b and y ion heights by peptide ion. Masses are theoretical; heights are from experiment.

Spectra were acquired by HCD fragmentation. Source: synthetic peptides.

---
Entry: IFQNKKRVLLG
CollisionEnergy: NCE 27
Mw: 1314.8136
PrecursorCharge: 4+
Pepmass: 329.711
peaks:
- [189.123, 9, "y2"]
- [261.160, 5, "b2"]
- [338.878, 8, "b8+++"]
- [376.573, 14, "b9+++"]
- [389.218, 1, "b3"]
- [401.584, 28, "y10+++"]
- [407.287, 2, "y7++"]
- [458.280, 5, "b7++"]
- [464.309, 13, "y8++"]
- [507.814, 100, "b8++"]
- [528.338, 14, "y9++"]
- [557.377, 1, "y5"]
- [564.356, 50, "b9++"]
- [685.472, 2, "y6"]
- [1014.621, 2, "b8"]

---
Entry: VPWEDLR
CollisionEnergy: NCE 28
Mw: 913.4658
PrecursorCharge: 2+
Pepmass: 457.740
peaks:
- [175.119, 1, "y1"]
- [197.128, 5, "b2"]
- [288.203, 23, "y2"]
- [359.680, 2, "y5++"]
- [383.208, 1, "b3"]
- [403.230, 2, "y3"]
- [408.206, 100, "y6++"]
- [512.250, 1, "b4"]
- [532.273, 10, "y4"]
- [627.277, 4, "b5"]
- [718.352, 24, "y5"]
- [740.361, 1, "b6"]
- [815.405, 11, "y6"]

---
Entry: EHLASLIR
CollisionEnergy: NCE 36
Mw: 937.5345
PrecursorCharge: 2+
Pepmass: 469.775
peaks:
- [175.119, 62, "y1"]
- [267.109, 94, "b2"]
- [288.203, 7, "y2"]
- [380.193, 20, "b3"]
- [401.287, 7, "y3"]
- [405.253, 15, "y7++"]
- [451.230, 1, "b4"]
- [488.319, 29, "y4"]
- [538.262, 1, "b5"]
- [559.356, 100, "y5"]
- [651.346, 1, "b6"]
- [672.440, 97, "y6"]
- [809.499, 1, "y7"]

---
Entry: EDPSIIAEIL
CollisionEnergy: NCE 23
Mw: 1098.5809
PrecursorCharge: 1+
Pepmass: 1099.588
peaks:
- [542.246, 12, "b5"]
- [558.350, 6, "y5"]
- [655.330, 37, "b6"]
- [671.434, 2, "y6"]
- [726.367, 30, "b7"]
- [855.409, 75, "b8"]
- [968.494, 100, "b9"]

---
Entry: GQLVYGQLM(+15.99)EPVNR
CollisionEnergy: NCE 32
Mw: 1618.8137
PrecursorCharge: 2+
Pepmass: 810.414
peaks:
- [175.119, 7, "y1"]
- [186.087, 100, "b2"]
- [289.162, 7, "y2"]
- [299.171, 92, "b3"]
- [388.230, 1, "y3"]
- [398.240, 13, "b4"]
- [437.726, 1, "y7++"]
- [485.283, 45, "y4"]
- [501.755, 1, "y8++"]
- [530.266, 1, "y9++"]
- [561.303, 4, "b5"]
- [611.798, 7, "y10++"]
- [614.326, 15, "y5"]
- [618.325, 1, "b6"]
- [661.332, 1, "y11++"]
- [746.383, 1, "b7"]
- [761.361, 20, "y6"]
- [859.467, 1, "b8"]
- [874.445, 19, "y7"]
- [1002.504, 8, "y8"]
- [1006.503, 1, "b9"]
- [1059.525, 50, "y9"]
- [1135.545, 1, "b10"]
- [1222.589, 62, "y10"]
- [1321.657, 16, "y11"]
- [1434.741, 4, "y12"]

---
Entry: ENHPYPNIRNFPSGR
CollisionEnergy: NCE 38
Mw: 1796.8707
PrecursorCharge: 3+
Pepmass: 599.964
peaks:
- [160.090, 1, "y3++"]
- [175.119, 19, "y1"]
- [232.140, 1, "y2"]
- [319.172, 1, "y3"]
- [381.152, 8, "b3"]
- [416.225, 8, "y4"]
- [417.222, 2, "y7++"]
- [473.764, 2, "y8++"]
- [530.786, 1, "y9++"]
- [561.278, 1, "b9++"]
- [563.294, 5, "y5"]
- [579.312, 29, "y10++"]
- [641.268, 1, "b5"]
- [660.844, 15, "y11++"]
- [677.337, 8, "y6"]
- [709.370, 100, "y12++"]
- [777.900, 4, "y13++"]
- [1157.617, 1, "y10"]

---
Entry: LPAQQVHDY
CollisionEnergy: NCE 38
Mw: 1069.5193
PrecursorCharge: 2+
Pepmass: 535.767
peaks:
- [182.081, 9, "y1"]
- [211.144, 21, "b2"]
- [282.181, 6, "b3"]
- [297.108, 19, "y2"]
- [410.240, 2, "b4"]
- [434.167, 100, "y3"]
- [479.225, 58, "y8++"]
- [533.235, 22, "y4"]
- [538.298, 5, "b5"]
- [637.367, 5, "b6"]
- [789.353, 24, "y6"]
- [860.390, 75, "y7"]
- [957.442, 23, "y8"]